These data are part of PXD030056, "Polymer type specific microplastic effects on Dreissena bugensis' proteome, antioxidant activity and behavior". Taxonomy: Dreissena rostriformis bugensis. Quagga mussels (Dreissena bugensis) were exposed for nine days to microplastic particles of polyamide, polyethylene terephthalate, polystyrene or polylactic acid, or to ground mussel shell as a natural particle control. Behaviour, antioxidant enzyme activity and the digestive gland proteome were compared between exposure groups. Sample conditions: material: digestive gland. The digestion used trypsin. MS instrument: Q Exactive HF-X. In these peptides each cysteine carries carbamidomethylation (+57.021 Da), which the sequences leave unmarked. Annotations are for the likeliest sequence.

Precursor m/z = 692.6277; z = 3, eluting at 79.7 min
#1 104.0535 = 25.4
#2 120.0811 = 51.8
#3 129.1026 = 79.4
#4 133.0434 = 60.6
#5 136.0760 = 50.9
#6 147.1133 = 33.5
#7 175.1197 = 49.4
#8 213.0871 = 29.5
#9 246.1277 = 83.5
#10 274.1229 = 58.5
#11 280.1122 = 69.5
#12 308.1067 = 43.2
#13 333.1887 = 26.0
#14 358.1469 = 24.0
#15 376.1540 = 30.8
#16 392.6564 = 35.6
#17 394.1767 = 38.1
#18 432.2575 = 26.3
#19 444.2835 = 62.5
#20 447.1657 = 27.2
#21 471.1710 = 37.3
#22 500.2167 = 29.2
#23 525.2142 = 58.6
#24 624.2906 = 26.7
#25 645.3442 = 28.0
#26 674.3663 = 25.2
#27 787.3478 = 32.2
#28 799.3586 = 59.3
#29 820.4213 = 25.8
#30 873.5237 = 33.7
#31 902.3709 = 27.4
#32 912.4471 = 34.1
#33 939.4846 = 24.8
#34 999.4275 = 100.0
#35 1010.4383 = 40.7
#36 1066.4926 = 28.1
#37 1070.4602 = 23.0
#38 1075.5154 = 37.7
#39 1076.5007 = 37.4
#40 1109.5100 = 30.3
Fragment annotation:
147.1133,y1
394.1767,y3
525.2142,y4
624.2906,y5
787.3478,y6
902.3709,y7
999.4275,y8
500.2167,y8²⁺
1070.4602,y9
447.1657,b4
129.1026,y1-H2O
133.0434,a1
104.0535,imm(M)
136.0760,imm(Y)
Hits:
1. CTNAGQTCIAPDYVMCSK	very strong
Backbone bonds with an ion: 9 of 17; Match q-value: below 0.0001; Measured neutral mass: 2074.861 Da; Order not fixed by the main ion series: C1-A4, G5-I9, C16-S17